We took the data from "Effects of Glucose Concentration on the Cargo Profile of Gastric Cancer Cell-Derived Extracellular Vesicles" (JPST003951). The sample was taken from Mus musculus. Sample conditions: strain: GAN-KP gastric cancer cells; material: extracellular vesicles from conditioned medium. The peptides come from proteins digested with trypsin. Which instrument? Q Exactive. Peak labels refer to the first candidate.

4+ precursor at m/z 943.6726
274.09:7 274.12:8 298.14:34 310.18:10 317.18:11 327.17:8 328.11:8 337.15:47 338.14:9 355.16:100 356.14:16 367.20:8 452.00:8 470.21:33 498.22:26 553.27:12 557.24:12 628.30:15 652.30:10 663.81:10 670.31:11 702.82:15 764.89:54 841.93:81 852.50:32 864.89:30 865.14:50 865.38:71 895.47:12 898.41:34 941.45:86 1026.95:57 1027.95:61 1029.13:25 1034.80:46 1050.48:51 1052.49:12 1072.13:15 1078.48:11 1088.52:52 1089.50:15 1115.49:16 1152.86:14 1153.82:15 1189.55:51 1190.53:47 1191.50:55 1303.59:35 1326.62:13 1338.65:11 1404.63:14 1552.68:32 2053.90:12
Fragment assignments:
y_2 +YK: 310.18
y_3 +C[Carbamidomethyl]: 470.21
y_4 +S: 557.24
y_8: 941.45
y_9 +F: 1088.52
y_10 +T: 1189.55
y_11 +H: 1326.62
y_11++: 663.81
y_15++: 898.41
y_17++ +PC[Carbamidomethyl]: 1026.95
y_30+++: 1152.86
y_30++++: 864.89
b_6: 670.31
b_28+++: 1034.80
y_13-NH3: 1552.68
b_3-H2O: 298.14
b_6-H2O: 652.30
b_10-H2O: 1078.48
int(PDD): 328.11
int(EPQ-H2O): 337.15
int(EPQ): 355.16
int(PEEAA): 498.22
int(PKPDD): 553.27
y_30++++ isotope: 865.14
y_30++++ 2nd isotope: 865.38
Possible identities: {"VSEPQEPEEAAPKPDDPC[Carbamidomethyl]PEGWHTFPSSLSC[Carbamidomethyl]YK": "90%"}
Modified residues: carbamidomethylation on C18 and carbamidomethylation on C31 | Chemical formula: C165H239N41O57S2 | Intensity explained: 56% | Cleavages seen: 12 of 32 | Precursor neutral mass: 3770.661 Da | Order not shown by the fragments: V1-E3, P4-E6, P7-D16, P17-C18, P19-W22, P26-S28, Y32-K33